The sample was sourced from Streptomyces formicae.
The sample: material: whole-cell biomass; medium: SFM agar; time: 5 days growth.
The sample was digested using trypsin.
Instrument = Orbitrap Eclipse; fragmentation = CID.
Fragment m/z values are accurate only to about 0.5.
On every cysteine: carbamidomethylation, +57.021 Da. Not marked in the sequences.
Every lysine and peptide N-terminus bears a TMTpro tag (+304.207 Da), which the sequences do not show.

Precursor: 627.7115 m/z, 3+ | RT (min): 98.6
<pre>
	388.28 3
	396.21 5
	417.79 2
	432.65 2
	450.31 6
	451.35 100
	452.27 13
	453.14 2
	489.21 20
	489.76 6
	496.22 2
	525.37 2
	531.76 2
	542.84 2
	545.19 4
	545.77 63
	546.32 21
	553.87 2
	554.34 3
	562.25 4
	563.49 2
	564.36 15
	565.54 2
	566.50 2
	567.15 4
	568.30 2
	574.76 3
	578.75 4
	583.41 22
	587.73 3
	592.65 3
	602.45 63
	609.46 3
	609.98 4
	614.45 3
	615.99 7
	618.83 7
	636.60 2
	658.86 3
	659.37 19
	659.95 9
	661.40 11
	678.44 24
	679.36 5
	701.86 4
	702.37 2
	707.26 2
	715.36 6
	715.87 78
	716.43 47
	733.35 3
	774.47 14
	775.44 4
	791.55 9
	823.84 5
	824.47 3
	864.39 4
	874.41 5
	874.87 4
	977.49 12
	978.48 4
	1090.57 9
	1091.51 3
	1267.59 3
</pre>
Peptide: EDVTDLILNIK
Est. probability: 99%
Competing matches: -
Chemical formula: C72[13C]14H147N15[15N]4O26
Precursor error: +0.6 ppm
Bond coverage: 6 of 10
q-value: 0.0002
Protein match: DNA-directed RNA polymerase subunit alpha (rpoA, A0A291QDG2)
Order not shown by the fragments: E1-D5
What each peak is:
ion	m/z
y1	451.35
y2	564.36
y3	678.44
y4	791.55
y4^2	396.21
b5	864.39
b6	977.49
b6^2	489.21
b7	1090.57
b7^2	545.77
b8^2	602.45
b9^2	659.37
b10^2	715.87
y3-17	661.40
y4-17	774.47
y1 iso1	452.27
y2 iso1	565.54
y3 iso1	679.36
y4-17 iso1	775.44
b6 iso1	978.48
b7 iso1	1091.51